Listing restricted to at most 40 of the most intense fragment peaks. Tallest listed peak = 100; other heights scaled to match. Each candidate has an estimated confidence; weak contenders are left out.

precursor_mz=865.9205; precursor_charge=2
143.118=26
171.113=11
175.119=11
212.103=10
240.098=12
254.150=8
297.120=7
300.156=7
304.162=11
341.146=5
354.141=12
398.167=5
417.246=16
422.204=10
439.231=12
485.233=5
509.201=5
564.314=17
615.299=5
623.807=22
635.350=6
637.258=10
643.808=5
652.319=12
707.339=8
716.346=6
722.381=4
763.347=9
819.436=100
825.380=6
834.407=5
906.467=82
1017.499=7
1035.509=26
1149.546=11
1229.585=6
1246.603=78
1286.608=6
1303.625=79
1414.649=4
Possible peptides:
  GIT(fo)QGPNESPSAFLER, medium, 70%
  (fo)-GITQGPNESPSAFLER, very low, 15%
Neutral mass: 1729.826 Da
Peaks accounted for (best match):
143.118 → a2
171.113 → b2
175.119 → y1
212.103 → internal PN
300.156 → b3
304.162 → y2
341.146 → internal PNE
398.167 → internal GPNE
417.246 → y3
485.233 → b5
564.314 → y4
615.299 → y11-NH3++
623.807 → y11++
635.350 → y5
643.808 → y12-NH3++
652.319 → y12++
707.339 → y13-H2O++
716.346 → y13++
722.381 → y6
819.436 → y7
825.380 → b8
906.467 → y8
1017.499 → y9-H2O
1035.509 → y9
1149.546 → y10
1229.585 → y11-NH3
1246.603 → y11
1286.608 → y12-NH3
1303.625 → y12
1414.649 → y13-NH3

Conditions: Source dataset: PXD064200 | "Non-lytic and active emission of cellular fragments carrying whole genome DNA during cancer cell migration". Material from Mus musculus was analysed. The peptides result from digestion with trypsin. Tandem mass spectra were obtained on Orbitrap Fusion.